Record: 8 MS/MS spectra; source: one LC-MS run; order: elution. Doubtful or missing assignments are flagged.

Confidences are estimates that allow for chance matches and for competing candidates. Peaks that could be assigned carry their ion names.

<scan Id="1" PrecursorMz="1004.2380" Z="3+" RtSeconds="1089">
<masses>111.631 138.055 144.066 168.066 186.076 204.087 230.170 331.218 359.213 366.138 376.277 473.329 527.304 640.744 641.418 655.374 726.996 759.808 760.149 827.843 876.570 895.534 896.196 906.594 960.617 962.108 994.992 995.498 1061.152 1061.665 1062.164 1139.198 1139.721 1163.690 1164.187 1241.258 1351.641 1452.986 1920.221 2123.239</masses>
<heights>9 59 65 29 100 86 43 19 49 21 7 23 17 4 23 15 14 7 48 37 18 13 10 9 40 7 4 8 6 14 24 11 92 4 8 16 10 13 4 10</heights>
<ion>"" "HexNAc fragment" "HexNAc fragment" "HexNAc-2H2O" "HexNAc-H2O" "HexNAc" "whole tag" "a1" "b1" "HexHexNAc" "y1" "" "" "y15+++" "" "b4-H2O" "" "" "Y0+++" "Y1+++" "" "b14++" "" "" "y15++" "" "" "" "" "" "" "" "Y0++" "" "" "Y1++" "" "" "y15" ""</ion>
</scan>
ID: (tmt)-ENISAVRNIVLTHLIK(tmt) with an N-glycan of about 730 Da, composition not settled, taking the precursor as the M+2 isotope peak
ID confidence: 0.90
Precursor neutral mass: 3009.692 Da

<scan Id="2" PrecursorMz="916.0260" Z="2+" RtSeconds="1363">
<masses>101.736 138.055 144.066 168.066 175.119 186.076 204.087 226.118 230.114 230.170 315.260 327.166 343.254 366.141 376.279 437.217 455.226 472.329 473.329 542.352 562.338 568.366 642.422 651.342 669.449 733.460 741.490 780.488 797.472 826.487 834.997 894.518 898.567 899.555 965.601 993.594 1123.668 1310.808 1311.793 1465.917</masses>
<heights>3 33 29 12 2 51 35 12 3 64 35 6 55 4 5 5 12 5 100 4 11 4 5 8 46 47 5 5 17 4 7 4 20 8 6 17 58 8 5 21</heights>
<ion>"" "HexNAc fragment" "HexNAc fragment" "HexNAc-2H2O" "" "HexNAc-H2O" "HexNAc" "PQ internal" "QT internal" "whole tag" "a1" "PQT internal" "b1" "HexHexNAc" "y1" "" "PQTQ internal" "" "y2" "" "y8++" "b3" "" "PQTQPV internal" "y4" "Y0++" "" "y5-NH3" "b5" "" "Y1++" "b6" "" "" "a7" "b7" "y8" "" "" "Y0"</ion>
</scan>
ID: (tmt)-IPQT(O-HexNAc1Hex1)QPVPK(tmt)
ID confidence: 0.90
From protein: Target of Nesh-SH3 (ABI3BP, Q7Z7G0)
Precursor neutral mass: 1830.037 Da

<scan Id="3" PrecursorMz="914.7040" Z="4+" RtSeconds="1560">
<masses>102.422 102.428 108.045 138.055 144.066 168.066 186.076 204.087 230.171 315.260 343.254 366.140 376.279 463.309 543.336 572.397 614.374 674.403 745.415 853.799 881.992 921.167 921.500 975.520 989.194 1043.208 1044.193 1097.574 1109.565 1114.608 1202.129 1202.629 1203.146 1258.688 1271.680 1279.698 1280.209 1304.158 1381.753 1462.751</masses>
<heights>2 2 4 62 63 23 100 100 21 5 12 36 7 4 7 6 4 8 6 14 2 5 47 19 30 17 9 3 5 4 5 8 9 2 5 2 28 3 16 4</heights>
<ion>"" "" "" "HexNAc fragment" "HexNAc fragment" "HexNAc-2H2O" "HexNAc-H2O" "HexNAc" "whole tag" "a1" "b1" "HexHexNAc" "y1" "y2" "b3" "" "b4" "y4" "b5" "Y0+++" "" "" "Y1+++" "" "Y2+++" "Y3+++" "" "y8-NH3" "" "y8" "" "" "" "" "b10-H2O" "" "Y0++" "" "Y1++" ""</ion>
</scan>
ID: (tmt)-IAEAMLQTTTRPN(HexNAc3Hex3)QTPNSK(tmt) via the M+1 peak
ID confidence: 0.90
From protein: Proteoglycan 4 (PRG4, Q92954)
Precursor neutral mass: 3654.787 Da (M+1 peak)

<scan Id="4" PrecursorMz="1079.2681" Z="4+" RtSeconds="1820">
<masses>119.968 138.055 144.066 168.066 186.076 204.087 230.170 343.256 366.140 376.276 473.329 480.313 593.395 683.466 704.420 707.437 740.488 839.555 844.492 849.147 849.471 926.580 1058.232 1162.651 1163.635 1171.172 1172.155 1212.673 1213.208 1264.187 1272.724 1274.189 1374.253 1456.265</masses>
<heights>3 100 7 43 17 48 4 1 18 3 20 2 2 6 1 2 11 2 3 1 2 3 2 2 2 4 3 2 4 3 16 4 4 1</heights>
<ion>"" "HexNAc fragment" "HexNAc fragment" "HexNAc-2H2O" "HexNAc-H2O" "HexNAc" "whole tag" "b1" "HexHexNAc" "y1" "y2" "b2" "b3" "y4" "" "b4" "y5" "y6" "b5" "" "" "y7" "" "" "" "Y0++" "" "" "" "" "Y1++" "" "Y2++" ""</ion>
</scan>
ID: (tmt)-LHINHNNLTESVGPLPK(tmt) carrying about 1972 Da of N-glycan of unsettled composition, taking the precursor as the M+1 isotope peak
ID confidence: 0.90
Precursor neutral mass: 4313.043 Da

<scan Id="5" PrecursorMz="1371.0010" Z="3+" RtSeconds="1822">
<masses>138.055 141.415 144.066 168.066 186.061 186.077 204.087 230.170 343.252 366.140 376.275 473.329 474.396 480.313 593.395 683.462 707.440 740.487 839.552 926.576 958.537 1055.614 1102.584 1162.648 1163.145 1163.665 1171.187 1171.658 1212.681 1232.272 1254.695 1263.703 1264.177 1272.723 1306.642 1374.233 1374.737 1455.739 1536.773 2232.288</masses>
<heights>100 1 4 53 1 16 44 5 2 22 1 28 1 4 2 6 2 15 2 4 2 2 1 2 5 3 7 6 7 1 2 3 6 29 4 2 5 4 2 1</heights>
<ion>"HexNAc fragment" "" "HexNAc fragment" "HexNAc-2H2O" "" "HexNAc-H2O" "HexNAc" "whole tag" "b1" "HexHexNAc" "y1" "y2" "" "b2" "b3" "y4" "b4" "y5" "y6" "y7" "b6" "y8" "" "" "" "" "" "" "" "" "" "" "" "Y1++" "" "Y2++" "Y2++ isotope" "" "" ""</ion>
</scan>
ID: (tmt)-LHINHNNLTESVGPLPK(tmt), glycosylated (about 1769 Da of glycan, composition uncertain), taking the precursor as the M+1 isotope peak
ID confidence: 0.90
Precursor neutral mass: 4109.981 Da

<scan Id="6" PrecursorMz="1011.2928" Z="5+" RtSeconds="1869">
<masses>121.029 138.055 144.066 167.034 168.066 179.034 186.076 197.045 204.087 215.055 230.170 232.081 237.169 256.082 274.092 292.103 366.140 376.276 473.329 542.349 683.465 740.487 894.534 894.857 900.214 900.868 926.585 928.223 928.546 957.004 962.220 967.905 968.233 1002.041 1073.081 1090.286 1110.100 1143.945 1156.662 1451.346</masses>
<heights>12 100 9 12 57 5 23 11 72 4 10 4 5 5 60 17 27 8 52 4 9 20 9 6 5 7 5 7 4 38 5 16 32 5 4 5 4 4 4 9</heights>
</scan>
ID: not identified
Precursor neutral mass: 5051.428 Da

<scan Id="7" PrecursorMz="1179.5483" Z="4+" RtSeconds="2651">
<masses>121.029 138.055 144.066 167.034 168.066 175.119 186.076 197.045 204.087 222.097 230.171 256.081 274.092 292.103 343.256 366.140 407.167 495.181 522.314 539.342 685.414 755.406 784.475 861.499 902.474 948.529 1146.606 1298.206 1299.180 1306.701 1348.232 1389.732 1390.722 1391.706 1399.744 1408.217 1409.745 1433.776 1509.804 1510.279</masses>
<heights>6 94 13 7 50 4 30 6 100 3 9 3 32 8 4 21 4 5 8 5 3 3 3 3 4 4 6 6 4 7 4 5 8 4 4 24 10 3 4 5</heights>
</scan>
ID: unidentified
Precursor neutral mass: 4714.164 Da

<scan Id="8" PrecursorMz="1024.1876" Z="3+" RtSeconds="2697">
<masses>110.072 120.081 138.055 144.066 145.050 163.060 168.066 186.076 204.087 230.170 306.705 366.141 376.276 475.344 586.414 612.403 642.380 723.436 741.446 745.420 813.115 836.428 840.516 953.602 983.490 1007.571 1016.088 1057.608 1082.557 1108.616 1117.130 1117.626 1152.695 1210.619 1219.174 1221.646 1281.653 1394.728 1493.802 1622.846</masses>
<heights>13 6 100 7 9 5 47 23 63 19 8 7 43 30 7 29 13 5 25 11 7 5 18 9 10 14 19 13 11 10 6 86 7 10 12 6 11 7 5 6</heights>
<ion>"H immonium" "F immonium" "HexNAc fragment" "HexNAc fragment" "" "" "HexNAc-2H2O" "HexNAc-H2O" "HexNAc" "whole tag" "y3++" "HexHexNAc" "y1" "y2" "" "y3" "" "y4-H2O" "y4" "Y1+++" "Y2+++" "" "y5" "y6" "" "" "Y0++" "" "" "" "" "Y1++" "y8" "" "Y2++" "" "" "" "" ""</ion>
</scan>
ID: (tmt)-TN(HexNAc2Hex3Fuc1)STFVQALVEHVK(tmt) via the M+1 peak
ID confidence: 0.90
From protein: Prosaposin (PSAP, P07602)
Precursor neutral mass: 3069.541 Da (M+1 peak)

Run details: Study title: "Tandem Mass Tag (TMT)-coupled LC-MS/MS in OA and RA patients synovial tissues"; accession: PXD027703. The sample was taken from Homo sapiens. Synovial tissue lysed in SDT buffer (SDS, Tris, DTT), trypsin digestion, TMT labelling, high pH reversed-phase fractionation into fractions, LC-MS/MS on Q Exactive. Sample details: run type: fraction series; material: synovial tissue; mixed groups: rheumatoid arthritis pools and osteoarthritis pools; extract: high pH reversed-phase peptide fraction. Digestion enzyme: trypsin. The instrument in this experiment was Q Exactive; ions were fragmented by HCD.